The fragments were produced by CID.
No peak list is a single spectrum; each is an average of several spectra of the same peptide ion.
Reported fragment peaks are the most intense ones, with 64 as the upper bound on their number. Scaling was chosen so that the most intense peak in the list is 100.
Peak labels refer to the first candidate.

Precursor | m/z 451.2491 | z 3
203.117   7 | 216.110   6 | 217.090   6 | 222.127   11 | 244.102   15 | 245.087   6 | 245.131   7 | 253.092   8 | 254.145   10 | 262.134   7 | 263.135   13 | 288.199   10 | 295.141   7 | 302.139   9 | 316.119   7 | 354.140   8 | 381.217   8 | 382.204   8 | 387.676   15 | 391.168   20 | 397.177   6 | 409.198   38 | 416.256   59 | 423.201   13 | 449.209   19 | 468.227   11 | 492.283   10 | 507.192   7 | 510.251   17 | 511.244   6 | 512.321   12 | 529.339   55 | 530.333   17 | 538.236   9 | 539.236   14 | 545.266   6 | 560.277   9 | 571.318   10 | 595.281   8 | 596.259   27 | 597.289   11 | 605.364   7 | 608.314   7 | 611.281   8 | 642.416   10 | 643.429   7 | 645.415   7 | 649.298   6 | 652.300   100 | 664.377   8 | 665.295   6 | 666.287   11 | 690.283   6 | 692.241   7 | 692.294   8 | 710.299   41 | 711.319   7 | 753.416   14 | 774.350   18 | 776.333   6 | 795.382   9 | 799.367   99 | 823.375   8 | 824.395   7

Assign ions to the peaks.
m/z 288.199: y2
m/z 416.256: y3
m/z 529.339: y4
m/z 642.416: y5
m/z 354.140: b3
m/z 596.259: b5
m/z 710.299: b6
m/z 823.375: b7
m/z 449.209: b4-H2O
m/z 692.294: b6-H2O
m/z 795.382: a7
m/z 530.333: y4 iso1
m/z 643.429: y5 iso1

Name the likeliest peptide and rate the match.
{"EHSLENLLQLR": 0.99}

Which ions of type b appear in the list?
b3, b5, b6 and b7.

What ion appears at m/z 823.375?
The signal at m/z 823.375 corresponds to b7, namely the first 7 residues (EHSLENL), charge 1+.

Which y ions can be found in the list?
y2, y3, y4 and y5.